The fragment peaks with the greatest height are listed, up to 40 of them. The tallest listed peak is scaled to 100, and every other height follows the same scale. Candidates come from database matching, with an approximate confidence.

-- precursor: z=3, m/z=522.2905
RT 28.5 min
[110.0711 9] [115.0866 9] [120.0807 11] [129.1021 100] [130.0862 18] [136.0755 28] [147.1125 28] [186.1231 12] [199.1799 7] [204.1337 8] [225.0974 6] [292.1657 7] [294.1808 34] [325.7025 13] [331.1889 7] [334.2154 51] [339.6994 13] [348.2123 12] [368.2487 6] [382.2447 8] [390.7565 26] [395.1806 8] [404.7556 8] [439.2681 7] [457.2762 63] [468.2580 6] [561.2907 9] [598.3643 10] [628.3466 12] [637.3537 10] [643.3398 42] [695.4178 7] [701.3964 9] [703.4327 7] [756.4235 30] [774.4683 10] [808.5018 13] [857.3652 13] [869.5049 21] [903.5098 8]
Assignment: YKEQIEASKDIIK (prob. 0.99)
Calculated monoisotopic mass: 1563.8508 Da | Error: -0.7 ppm | Matched intensity: 34% | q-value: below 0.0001 | Neutral mass: 1563.850 Da | Residues whose order the peaks leave open: E3-I5, S8-I12
Labelled peaks: 129.1021 [y1-H2O] | 136.0755 [Y immonium] | 147.1125 [y1] | 130.0862 [y1-NH3] | 628.3466 [y11-H2O^2] | 637.3537 [y11^2] | 774.4683 [y7] | 701.3964 [y12^2] | 903.5098 [y8] | 703.4327 [y6] | 292.1657 [b2]

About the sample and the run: The sample was sourced from Maribacter sp. MAR_2009_72. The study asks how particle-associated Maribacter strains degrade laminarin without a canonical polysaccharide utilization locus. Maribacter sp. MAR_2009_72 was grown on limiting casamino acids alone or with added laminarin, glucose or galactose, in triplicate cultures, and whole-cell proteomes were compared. Sample conditions: strain: MAR_2009_72 (DSM 29384); material: cells; medium: HaHa_100V with 0.3 g/L casamino acids; treatment: galactose; dose: 2 g/L; time: harvest at OD600 0.25. Protein cleavage by trypsin. Note that the data were acquired on Q Exactive HF with HCD fragmentation.